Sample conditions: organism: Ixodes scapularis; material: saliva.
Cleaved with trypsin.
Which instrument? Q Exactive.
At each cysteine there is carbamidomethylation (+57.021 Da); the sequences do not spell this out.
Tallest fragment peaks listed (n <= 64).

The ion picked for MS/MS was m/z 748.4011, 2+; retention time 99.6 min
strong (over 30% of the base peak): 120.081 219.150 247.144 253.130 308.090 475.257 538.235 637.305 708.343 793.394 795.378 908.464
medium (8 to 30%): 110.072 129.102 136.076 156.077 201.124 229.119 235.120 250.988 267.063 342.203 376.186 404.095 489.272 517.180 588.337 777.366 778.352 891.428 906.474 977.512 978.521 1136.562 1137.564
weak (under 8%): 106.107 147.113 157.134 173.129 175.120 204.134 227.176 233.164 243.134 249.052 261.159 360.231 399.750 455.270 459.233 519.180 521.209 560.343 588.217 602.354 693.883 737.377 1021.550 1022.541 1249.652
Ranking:
* VFLDLLSAVGNNPH	very strong, 99%
Modifications: none
Chemical formula: C68H106N18O20
Monoisotopic mass: 1494.7831 Da
Explained intensity: 67%
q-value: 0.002
Annotated peaks: 110.072 -> imm. H | 120.081 -> imm. F | 156.077 -> y1 | 173.129 -> int(LS-CO) | 201.124 -> int(LS) | 219.150 -> a2 | 227.176 -> int(LL) | 229.119 -> int(LD) | 233.164 -> int(FL-CO) | 235.120 -> y2-H2O | 247.144 -> b2 | 253.130 -> y2 | 261.159 -> int(FL) | 342.203 -> int(LDL) | 360.231 -> b3 | 376.186 -> int(FLD) | 475.257 -> b4 | 489.272 -> int(FLDL) | 521.209 -> y5-NH3 | 538.235 -> y5 | 560.343 -> a5 | 588.337 -> b5 | 637.305 -> y6 | 708.343 -> y7 | 777.366 -> y8-H2O | 778.352 -> y8-NH3 | 795.378 -> y8 | 891.428 -> y9-NH3 | 908.464 -> y9 | 1021.550 -> y10 | 1136.562 -> y11 | 1137.564 -> y11 isotope | 1249.652 -> y12